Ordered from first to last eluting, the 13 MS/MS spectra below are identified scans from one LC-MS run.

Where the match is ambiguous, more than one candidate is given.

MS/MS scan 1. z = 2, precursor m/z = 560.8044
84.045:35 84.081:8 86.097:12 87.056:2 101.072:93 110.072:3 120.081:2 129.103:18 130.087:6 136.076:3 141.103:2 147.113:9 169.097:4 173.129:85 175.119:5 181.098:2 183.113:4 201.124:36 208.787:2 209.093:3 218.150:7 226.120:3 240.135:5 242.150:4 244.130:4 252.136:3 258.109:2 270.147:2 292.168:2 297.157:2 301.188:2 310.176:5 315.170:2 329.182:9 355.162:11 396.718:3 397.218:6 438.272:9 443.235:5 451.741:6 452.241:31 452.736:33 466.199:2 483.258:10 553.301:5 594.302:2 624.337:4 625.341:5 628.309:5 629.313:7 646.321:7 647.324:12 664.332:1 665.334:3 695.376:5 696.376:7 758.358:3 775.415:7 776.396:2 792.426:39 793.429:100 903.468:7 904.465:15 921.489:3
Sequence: SLQPAADKYK, probability 0.99
Elemental formula: C50H81N13O16; Monoisotopic mass: 1119.5924 Da; Bonds covered: 8 of 9; Order not fixed by the main ion series: S1-L2
Marked peaks: {"y1+": 147.113, "y2+": 310.176, "y3+": 438.272, "y4+": 553.301, "y5+": 624.337, "y6+": 695.376, "y7+": 792.426, "y7++": 396.718, "b2+": 201.124, "b3+": 329.182, "y1-H2O+": 129.103, "y1-NH3+": 130.087, "y2-H2O+": 292.168, "y8-NH3+": 903.468, "y8-H2O++": 451.741, "b2-H2O+": 183.113, "b7-H2O+": 665.334, "b8-H2O+": 793.429, "b8-H2O++": 397.218, "a2+": 173.129, "a3+": 301.188, "internal-PA-CO": 141.103, "internal-PA": 169.097, "internal-QP": 226.120, "internal-PAA": 240.135, "internal-LQ": 242.150, "internal-DK": 244.130, "internal-AAD": 258.109, "internal-QPA": 297.157, "internal-ADK": 315.170, "internal-PAAD": 355.162, "internal-PAADK": 483.258, "internal-PAADKY": 646.321, "immonium Q-NH3": 84.045, "immonium K-NH3": 84.081, "immonium L/I": 86.097, "immonium Q": 101.072, "immonium Y": 136.076}

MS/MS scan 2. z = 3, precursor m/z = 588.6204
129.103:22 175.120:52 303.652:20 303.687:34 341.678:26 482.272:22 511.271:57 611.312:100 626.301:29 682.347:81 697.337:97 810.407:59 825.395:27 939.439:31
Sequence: DRPIEAQEQADQAHR, probability 0.99
Elemental formula: C71H114N26O27; Monoisotopic mass: 1762.8347 Da; Bonds covered: 9 of 14; Order not fixed by the main ion series: D1-I4, Q12-H14
Marked peaks: {"y1+": 175.120, "y4+": 511.271, "y5+": 626.301, "y6+": 697.337, "y7+": 825.395, "b4+": 482.272, "b5+": 611.312, "b6+": 682.347, "b6++": 341.678, "b7+": 810.407, "b8+": 939.439}

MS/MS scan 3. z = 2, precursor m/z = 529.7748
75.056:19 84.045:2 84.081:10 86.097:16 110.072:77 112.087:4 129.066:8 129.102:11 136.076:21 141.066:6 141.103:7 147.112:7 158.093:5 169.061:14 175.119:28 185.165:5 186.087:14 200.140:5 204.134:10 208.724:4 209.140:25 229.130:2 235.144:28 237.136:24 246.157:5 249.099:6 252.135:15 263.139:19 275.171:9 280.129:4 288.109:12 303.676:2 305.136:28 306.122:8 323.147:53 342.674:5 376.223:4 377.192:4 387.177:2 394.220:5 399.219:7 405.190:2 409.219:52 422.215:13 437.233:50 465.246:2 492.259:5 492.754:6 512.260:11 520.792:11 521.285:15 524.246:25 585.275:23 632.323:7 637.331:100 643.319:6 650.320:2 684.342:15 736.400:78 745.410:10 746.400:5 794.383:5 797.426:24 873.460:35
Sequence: GQHVIDYAR, probability 0.99
Elemental formula: C46H71N15O14; Monoisotopic mass: 1057.5305 Da; Bonds covered: 7 of 8; Order not fixed by the main ion series: G1-Q2
Marked peaks: {"y1+": 175.119, "y2+": 246.157, "y3+": 409.219, "y4+": 524.246, "y5+": 637.331, "y6+": 736.400, "y7+": 873.460, "y7++": 437.233, "b2+": 186.087, "b3+": 323.147, "b4+": 422.215, "y2-NH3+": 229.130, "y8-H2O++": 492.259, "y8-NH3++": 492.754, "b2-NH3+": 169.061, "b3-H2O+": 305.136, "b3-NH3+": 306.122, "b4-NH3+": 405.190, "a2+": 158.093, "a4+": 394.220, "internal-HV-CO": 209.140, "internal-HV": 237.136, "internal-HVID": 465.246, "immonium Q-NH3": 84.045, "immonium L/I": 86.097, "immonium H": 110.072, "immonium R-NH3": 112.087, "immonium Y": 136.076}

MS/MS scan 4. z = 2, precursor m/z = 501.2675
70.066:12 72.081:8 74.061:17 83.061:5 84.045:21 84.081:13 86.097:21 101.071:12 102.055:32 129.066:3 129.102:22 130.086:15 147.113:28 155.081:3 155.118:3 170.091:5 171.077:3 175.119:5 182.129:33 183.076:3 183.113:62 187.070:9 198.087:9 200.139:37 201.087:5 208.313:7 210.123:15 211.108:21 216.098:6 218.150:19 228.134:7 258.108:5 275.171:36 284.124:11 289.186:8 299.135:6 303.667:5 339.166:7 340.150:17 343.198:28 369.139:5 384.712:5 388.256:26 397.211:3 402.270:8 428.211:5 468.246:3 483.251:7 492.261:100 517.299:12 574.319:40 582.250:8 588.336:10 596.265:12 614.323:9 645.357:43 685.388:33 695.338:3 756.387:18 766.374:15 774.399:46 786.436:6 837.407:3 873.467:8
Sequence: QVEAGEIGAK, probability 0.99
Elemental formula: C42H72N12O16; Monoisotopic mass: 1000.5189 Da; Bonds covered: 9 of 9; Order not fixed by the main ion series: none
Marked peaks: {"y1+": 147.113, "y2+": 218.150, "y3+": 275.171, "y4+": 388.256, "y5+": 517.299, "y6+": 574.319, "y7+": 645.357, "y8+": 774.399, "y9+": 873.467, "b2+": 228.134, "b4+": 428.211, "y1-H2O+": 129.102, "y1-NH3+": 130.086, "y8-H2O+": 756.387, "b2-H2O+": 210.123, "b2-NH3+": 211.108, "b3-H2O+": 339.166, "b3-NH3+": 340.150, "b6-H2O+": 596.265, "b8-H2O+": 766.374, "b9-H2O+": 837.407, "a1+": 101.071, "a2+": 200.139, "precursor-H2O++": 492.261, "internal-AG": 129.066, "internal-EA-H2O": 183.076, "internal-GE": 187.070, "internal-EA": 201.087, "internal-EAG": 258.108, "immonium V": 72.081, "immonium E-H2O": 84.045, "immonium K-NH3": 84.081, "immonium L/I": 86.097, "immonium E": 102.055}
Probable co-eluting peptide: QSTPADIAAK (2+, m/z 501.27): b2+ 216.098, y3+ 289.186, y4+ 402.270, y6+ 588.336, y7+ 685.388, y8+ 786.436

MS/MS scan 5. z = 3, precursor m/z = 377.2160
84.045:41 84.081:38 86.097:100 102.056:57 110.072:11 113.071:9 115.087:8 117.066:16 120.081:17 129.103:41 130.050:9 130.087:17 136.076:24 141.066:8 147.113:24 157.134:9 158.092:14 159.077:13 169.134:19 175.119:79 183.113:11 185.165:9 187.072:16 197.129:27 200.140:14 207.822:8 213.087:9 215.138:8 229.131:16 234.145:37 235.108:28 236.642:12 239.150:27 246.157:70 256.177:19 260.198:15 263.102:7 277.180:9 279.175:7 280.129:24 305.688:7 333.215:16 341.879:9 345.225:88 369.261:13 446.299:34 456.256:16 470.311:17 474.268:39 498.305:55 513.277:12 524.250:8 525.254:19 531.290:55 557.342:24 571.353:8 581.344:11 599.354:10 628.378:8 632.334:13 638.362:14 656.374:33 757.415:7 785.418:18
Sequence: VRLETGEVAR, probability 0.99
Elemental formula: C47H84N16O16; Monoisotopic mass: 1128.6251 Da; Bonds covered: 8 of 9; Order not fixed by the main ion series: V1-R2
Marked peaks: {"y1+": 175.119, "y2+": 246.157, "y3+": 345.225, "y4+": 474.268, "y5+": 531.290, "y6+": 632.334, "b2+": 256.177, "b3+": 369.261, "b4+": 498.305, "b5+": 599.354, "b6+": 656.374, "b7+": 785.418, "y1-NH3+": 158.092, "y2-NH3+": 229.131, "y4-H2O+": 456.256, "y5-H2O+": 513.277, "b2-NH3+": 239.150, "b5-H2O+": 581.344, "b6-H2O+": 638.362, "a4+": 470.311, "a6+": 628.378, "internal-TG-H2O": 141.066, "internal-TG": 159.077, "internal-GE": 187.072, "immonium E-H2O": 84.045, "immonium L/I": 86.097, "immonium E": 102.056}

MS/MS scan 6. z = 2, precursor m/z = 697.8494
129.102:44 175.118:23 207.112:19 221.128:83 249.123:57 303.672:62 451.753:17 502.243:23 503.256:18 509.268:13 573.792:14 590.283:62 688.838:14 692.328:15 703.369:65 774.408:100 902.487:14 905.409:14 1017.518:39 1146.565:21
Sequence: TFEDKALSAQER, probability 0.99
Elemental formula: C59H95N17O22; Monoisotopic mass: 1393.6838 Da; Bonds covered: 8 of 11; Order not fixed by the main ion series: T1-F2, A9-E11
Marked peaks: {"y1+": 175.118, "y4+": 503.256, "y5+": 590.283, "y6+": 703.369, "y7+": 774.408, "y8++": 451.753, "y9+": 1017.518, "y9++": 509.268, "y10+": 1146.565, "y10++": 573.792, "b2+": 249.123, "b6+": 692.328, "a2+": 221.128, "precursor-H2O++": 688.838}

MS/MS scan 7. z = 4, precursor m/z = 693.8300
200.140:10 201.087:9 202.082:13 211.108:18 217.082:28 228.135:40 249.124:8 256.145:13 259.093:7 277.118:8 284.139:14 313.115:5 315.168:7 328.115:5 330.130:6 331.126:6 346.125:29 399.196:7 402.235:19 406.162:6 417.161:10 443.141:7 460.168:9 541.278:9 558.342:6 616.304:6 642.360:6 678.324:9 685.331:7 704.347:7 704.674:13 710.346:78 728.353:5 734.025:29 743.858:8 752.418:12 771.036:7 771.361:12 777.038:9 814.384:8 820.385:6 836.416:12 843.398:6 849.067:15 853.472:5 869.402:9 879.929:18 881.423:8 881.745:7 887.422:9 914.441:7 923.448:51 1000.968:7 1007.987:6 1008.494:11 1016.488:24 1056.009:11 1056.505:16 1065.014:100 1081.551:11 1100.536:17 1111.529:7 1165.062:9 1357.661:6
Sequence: INSEEAPWSSGKEFEGGNTGHRPGTK, probability 0.99
Elemental formula: C118H178N36O42; Monoisotopic mass: 2771.2899 Da; Bonds covered: 16 of 25; Order not fixed by the main ion series: I1-N2, G11-K12, F14-E15, G16-N18, G20-H21, P23-K26
Marked peaks: {"y4+": 402.235, "y5+": 558.342, "y7+": 752.418, "y8+": 853.472, "y11+": 1081.551, "y11++": 541.278, "y13+": 1357.661, "y14++": 743.858, "y16++": 836.416, "y17++": 879.929, "y18++": 923.448, "y19++": 1016.488, "y20++": 1065.014, "y20+++": 710.346, "y21++": 1100.536, "y21+++": 734.025, "y22++": 1165.062, "y22+++": 777.038, "y24+++": 849.067, "b2+": 228.135, "b3+": 315.168, "y18-H2O++": 914.441, "y20-H2O++": 1056.009, "y20-NH3++": 1056.505, "b2-NH3+": 211.108, "a2+": 200.140, "internal-EA": 201.087, "internal-NS": 202.082, "internal-SE": 217.082, "internal-EF-CO": 249.124, "internal-PW-CO": 256.145, "internal-EE": 259.093, "internal-EF": 277.118, "internal-PW": 284.139, "internal-NSE-H2O": 313.115, "internal-SEE-H2O": 328.115, "internal-EEA": 330.130, "internal-NSE": 331.126, "internal-SEE": 346.125, "internal-EFE": 406.162, "internal-SEEA": 417.161, "internal-NSEE": 460.168}

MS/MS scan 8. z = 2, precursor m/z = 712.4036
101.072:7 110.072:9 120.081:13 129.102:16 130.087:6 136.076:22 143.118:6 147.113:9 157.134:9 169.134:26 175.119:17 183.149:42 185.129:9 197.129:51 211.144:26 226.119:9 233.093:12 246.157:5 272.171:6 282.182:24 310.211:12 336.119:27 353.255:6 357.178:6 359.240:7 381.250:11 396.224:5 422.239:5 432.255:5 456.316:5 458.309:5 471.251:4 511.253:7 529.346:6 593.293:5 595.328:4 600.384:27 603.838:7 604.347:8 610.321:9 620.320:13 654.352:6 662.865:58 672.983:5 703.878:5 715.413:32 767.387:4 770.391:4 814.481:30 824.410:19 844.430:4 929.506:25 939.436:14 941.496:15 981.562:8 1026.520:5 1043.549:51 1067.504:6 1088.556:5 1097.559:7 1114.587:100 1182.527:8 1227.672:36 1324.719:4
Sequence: VPIANDVDAAVIAR, probability 0.99
Elemental formula: C62H106N18O20; Monoisotopic mass: 1422.7831 Da; Bonds covered: 13 of 13; Order not fixed by the main ion series: none
Marked peaks: {"y1+": 175.119, "y2+": 246.157, "y3+": 359.240, "y4+": 458.309, "y5+": 529.346, "y6+": 600.384, "y7+": 715.413, "y8+": 814.481, "y9+": 929.506, "y10+": 1043.549, "y11+": 1114.587, "y12+": 1227.672, "y13+": 1324.719, "y13++": 662.865, "b2+": 197.129, "b3+": 310.211, "b4+": 381.250, "b6+": 610.321, "b8+": 824.410, "y10-NH3+": 1026.520, "y11-NH3+": 1097.559, "y13-NH3++": 654.352, "b6-NH3+": 593.293, "a2+": 169.134, "a4+": 353.255, "internal-IA-CO": 157.134, "internal-PI-CO": 183.149, "internal-IA": 185.129, "internal-PI": 211.144, "internal-PIA": 282.182, "internal-VDAA": 357.178, "internal-PIAN": 396.224, "internal-PIAND": 511.253}

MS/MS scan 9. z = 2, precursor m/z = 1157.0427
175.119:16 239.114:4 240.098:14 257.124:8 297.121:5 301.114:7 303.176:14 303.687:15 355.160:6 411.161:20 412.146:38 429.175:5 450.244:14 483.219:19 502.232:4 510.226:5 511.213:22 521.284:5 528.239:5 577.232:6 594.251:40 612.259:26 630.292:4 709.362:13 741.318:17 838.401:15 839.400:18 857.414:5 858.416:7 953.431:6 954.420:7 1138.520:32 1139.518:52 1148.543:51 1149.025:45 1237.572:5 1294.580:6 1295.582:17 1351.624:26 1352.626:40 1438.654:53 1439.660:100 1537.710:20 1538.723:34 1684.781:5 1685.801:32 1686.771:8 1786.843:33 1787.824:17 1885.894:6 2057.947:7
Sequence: QQGDVTFVSGGVGQDESTAFQR, probability 0.99
Elemental formula: C97H149N29O37; Monoisotopic mass: 2312.0669 Da; Bonds covered: 17 of 21; Order not fixed by the main ion series: G3-D4, G13-Q14, S17-T18
Marked peaks: {"y1+": 175.119, "y2+": 303.176, "y3+": 450.244, "y4+": 521.284, "y6+": 709.362, "y7+": 838.401, "y8+": 953.431, "y10+": 1138.520, "y11+": 1237.572, "y12+": 1294.580, "y13+": 1351.624, "y14+": 1438.654, "y15+": 1537.710, "y16+": 1684.781, "b2+": 257.124, "b4+": 429.175, "b5+": 528.239, "b2-H2O+": 239.114, "b2-NH3+": 240.098, "b3-NH3+": 297.121, "b4-H2O+": 411.161, "b4-NH3+": 412.146, "b5-H2O+": 510.226, "b5-NH3+": 511.213, "b6-NH3+": 612.259, "b8-H2O+": 857.414, "precursor-NH3++": 1148.543, "internal-QGD": 301.114, "y13+ isotope": 1352.626, "y15+ isotope": 1538.723}

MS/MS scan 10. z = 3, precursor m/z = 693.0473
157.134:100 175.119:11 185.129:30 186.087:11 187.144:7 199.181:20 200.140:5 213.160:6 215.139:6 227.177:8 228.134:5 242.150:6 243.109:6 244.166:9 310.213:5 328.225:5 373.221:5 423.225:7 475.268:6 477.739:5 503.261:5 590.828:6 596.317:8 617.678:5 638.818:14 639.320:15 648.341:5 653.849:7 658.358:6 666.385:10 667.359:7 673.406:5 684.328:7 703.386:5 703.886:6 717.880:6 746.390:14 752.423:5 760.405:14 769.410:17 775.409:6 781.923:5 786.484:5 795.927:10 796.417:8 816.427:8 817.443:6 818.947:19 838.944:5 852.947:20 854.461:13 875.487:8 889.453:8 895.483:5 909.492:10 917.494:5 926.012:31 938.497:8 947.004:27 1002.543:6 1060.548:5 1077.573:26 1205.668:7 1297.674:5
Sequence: AIGQGFAGGLKPLAEAHGVNIG, probability 0.90
Elemental formula: C93H149N27O27; Monoisotopic mass: 2076.1116 Da; Bonds covered: 8 of 21; Order not fixed by the main ion series: A1-I2, G5-F6, A7-L10, P12-E15, H17-G22
Marked peaks: {"y6+": 596.317, "y7+": 667.359, "y11+": 1077.573, "y12+": 1205.668, "y16++": 752.423, "y18++": 854.461, "y20++": 947.004, "b2+": 185.129, "b3+": 242.150, "y11-NH3+": 1060.548, "y17-NH3++": 817.443, "y19-H2O++": 909.492, "y20-NH3++": 938.497, "a2+": 157.134, "internal-AGG": 186.087, "internal-GGL": 228.134, "internal-GQG": 243.109}

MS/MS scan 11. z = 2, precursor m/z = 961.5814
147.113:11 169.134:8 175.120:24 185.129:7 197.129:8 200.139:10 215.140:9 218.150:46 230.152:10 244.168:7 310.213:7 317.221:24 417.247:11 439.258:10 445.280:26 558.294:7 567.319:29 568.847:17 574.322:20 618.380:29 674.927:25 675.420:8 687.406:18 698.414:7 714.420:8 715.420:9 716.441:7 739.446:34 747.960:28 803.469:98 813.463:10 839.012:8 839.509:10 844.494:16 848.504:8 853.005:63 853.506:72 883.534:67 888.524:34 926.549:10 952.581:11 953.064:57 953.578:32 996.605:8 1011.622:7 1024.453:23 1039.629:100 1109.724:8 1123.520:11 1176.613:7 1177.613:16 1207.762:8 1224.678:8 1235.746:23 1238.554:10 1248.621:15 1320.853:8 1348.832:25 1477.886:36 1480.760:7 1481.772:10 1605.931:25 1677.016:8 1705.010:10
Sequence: KVSNIRDLLPVLEQVAK, probability 0.99
Elemental formula: C86H152N24O25; Monoisotopic mass: 1921.1360 Da; Bonds covered: 10 of 16; Order not fixed by the main ion series: K1-D7
Marked peaks: {"y1+": 147.113, "y2+": 218.150, "y3+": 317.221, "y4+": 445.280, "y5+": 574.322, "y6+": 687.406, "y8+": 883.534, "y9+": 996.605, "b7+": 813.463, "b8+": 926.549, "b9+": 1039.629, "b10++": 568.847, "b11+": 1235.746, "b11++": 618.380, "b12+": 1348.832, "b12++": 674.927, "b13+": 1477.886, "b13++": 739.446, "b14+": 1605.931, "b14++": 803.469, "b15+": 1705.010, "b15++": 853.005, "b16++": 888.524, "y2-H2O+": 200.139, "b15-NH3++": 844.494, "a11+": 1207.762, "a15+": 1677.016, "precursor-H2O++": 952.581, "precursor-NH3++": 953.064, "internal-PV-CO": 169.134, "internal-PV": 197.129, "internal-LPV": 310.213, "internal-DLLP": 439.258, "internal-PVLEQ": 567.319, "b15++ isotope": 853.506}

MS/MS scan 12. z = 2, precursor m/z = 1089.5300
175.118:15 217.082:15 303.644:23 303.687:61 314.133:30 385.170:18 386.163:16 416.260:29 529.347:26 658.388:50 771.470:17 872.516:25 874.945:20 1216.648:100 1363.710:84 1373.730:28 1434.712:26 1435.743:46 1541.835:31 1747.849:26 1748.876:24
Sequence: ESVDPTDAFSEQTLELLQR, probability 0.99
Elemental formula: C93H148N24O36; Monoisotopic mass: 2177.0488 Da; Bonds covered: 9 of 18; Order not fixed by the main ion series: E1-S2, V3-A8, S10-Q12, L17-Q18
Marked peaks: {"y1+": 175.118, "y3+": 416.260, "y4+": 529.347, "y5+": 658.388, "y6+": 771.470, "y7+": 872.516, "y10+": 1216.648, "y11+": 1363.710, "b2+": 217.082, "internal-DPT": 314.133, "internal-PTDA": 385.170}

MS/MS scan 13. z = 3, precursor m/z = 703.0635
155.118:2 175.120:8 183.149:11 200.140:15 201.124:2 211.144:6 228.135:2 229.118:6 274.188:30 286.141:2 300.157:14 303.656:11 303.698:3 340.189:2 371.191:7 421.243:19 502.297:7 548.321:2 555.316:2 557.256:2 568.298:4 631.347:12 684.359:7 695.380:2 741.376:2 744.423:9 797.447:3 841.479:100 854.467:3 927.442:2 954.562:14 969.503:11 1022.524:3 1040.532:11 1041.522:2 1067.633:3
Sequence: LDALAAELGDALLPLELDVR, probability 0.99
Elemental formula: C94H159N23O31; Monoisotopic mass: 2106.1572 Da; Bonds covered: 15 of 19; Order not fixed by the main ion series: L1-D2, L4-A6, L17-D18
Marked peaks: {"y1+": 175.120, "y2+": 274.188, "y4+": 502.297, "y5+": 631.347, "y6+": 744.423, "y7+": 841.479, "y7++": 421.243, "y8+": 954.562, "y9+": 1067.633, "b2+": 229.118, "b3+": 300.157, "b6+": 555.316, "b7+": 684.359, "b8+": 797.447, "b9+": 854.467, "b10+": 969.503, "b11+": 1040.532, "b11-H2O+": 1022.524, "a2+": 201.124, "internal-LP-CO": 183.149, "internal-LP": 211.144, "internal-LGD": 286.141, "internal-PLE": 340.189, "internal-DALA": 371.191, "internal-PLELD": 568.298}

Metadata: Taxonomy: Burkholderia sp. H5.7(2011). Sample details: strain: SRS-46; genome: SAMN08567954; material: cells; treatment: untreated (no uranium); dose: 0 µM uranium; time: 1 day; medium: 4 M medium with 0.04% yeast extract. The enzyme used for digestion was trypsin. Acquisition was done on Q Exactive.